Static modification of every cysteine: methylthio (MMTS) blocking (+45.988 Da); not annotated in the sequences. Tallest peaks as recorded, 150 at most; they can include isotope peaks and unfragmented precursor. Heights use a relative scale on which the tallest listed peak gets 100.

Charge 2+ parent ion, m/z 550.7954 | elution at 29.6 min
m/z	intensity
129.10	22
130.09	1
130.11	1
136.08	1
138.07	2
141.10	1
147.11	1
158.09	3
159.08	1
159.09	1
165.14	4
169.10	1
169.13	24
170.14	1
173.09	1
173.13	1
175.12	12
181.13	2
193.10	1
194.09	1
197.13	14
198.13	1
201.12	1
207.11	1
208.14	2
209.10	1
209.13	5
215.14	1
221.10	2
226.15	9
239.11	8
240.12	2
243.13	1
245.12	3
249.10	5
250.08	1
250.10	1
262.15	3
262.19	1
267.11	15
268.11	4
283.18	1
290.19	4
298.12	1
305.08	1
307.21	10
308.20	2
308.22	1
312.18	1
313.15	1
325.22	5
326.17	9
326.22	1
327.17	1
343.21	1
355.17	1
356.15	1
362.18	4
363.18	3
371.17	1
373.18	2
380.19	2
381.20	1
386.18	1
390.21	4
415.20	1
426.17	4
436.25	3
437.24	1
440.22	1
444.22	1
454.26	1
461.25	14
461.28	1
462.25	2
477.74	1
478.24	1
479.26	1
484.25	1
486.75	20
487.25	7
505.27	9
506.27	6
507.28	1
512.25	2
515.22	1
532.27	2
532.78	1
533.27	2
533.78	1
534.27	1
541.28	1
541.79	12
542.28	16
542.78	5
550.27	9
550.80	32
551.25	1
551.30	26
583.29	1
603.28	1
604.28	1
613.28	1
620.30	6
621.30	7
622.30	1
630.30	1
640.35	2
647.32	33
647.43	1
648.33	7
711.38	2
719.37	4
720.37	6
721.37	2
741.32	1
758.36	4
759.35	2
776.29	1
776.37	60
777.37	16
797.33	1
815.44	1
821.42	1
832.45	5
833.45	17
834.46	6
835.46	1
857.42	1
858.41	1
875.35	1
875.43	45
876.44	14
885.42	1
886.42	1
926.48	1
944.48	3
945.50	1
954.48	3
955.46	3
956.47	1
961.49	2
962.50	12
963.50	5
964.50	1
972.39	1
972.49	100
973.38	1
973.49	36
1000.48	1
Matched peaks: y1-NH3 = 158.09; imm(W) = 159.09; internal PV-CO = 169.13; internal PV-CO isotope = 170.14; y1 = 175.12; internal PV = 197.13; internal PV isotope = 198.13; b2-H2O = 208.14; b2-NH3 = 209.13; b2 = 226.15; y2-NH3 = 245.12; y2 = 262.15; b3-H2O = 307.21; b3-NH3 = 308.20; b3-H2O isotope = 308.22; b3 = 325.22; internal PVE = 326.17; b3 isotope = 326.22; internal PVE isotope = 327.17; y3-NH3 = 373.18; internal WAQ = 386.18; y3 = 390.21; internal VEW = 415.20; b4-H2O = 436.25; y4-NH3 = 444.22; b4 = 454.26; y4 = 461.25; y4 isotope = 462.25; y8-H2O++ = 477.74; y8-H2O++ isotope = 478.24; y8++ = 486.75; y8++ isotope = 487.25; internal PVEW = 512.25; internal EWAQ = 515.22; prec-H2O++ = 541.79; prec-NH3++ = 542.28; prec-NH3++ isotope = 542.78; prec++ = 550.80; prec++ isotope = 551.30; internal PVEWA = 583.29; y5-NH3 = 630.30; b5 = 640.35; y5 = 647.32; y5 isotope = 648.33; b6 = 711.38; y6-H2O = 758.36; y6 = 776.37; y6 isotope = 777.37; b7-H2O = 821.42; y7-H2O = 857.42; y7-NH3 = 858.41; y7 = 875.43; y7 isotope = 876.44; b8 = 926.48; y8-H2O = 954.48; y8-NH3 = 955.46; y8-NH3 isotope = 956.47; y8 = 972.49; y8 isotope = 973.49
Leading candidate: KPVEWAQSR (99%)
PTMs: none; Theoretical neutral mass: 1099.5774 Da; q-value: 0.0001; Protein match: Uncharacterized protein (AXG93_399s1250, A0A176WL04); Taxon: Marchantia polymorpha

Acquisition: Organism: Marchantia polymorpha. Peptides were generated by digestion with trypsin. Acquisition: HCD on Orbitrap Exploris 480.